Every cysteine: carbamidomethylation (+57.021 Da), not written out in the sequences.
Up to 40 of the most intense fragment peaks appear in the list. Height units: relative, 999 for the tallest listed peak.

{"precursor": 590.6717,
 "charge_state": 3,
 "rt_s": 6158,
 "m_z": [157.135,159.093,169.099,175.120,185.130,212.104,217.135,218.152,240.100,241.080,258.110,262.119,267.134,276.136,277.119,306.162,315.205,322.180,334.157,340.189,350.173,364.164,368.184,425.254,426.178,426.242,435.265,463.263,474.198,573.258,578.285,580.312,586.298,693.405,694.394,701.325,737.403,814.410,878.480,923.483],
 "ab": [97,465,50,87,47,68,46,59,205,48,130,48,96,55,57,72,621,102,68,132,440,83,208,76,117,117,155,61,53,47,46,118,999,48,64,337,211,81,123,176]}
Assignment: ALGAGPGIGVVGGALGGYGVK, probable
Mods: none
Molecular formula: C80H132N22O23
Calculated monoisotopic mass: 1768.9836 Da
Mass error: +5.5 ppm
Intensity explained: 8%
Cleavages seen: 5 of 20
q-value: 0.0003
Organism: Bombyx mori
Precursor neutral mass: 1768.993 Da
Peak labels:
157.135  a2+
185.130  b2+
580.312  y6+
693.405  y7+
694.394  b9+
878.480  y10+

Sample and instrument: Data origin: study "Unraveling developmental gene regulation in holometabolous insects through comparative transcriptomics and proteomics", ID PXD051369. The sample is from Bombyx mori. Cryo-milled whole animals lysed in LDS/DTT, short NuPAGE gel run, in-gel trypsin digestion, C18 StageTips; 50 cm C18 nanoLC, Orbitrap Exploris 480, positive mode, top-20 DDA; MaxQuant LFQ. Sample details: material: whole animal; time: egg, freshly laid (white); stage: egg. Digestion enzyme: trypsin. Data were collected with HCD fragmentation on Orbitrap Exploris 480.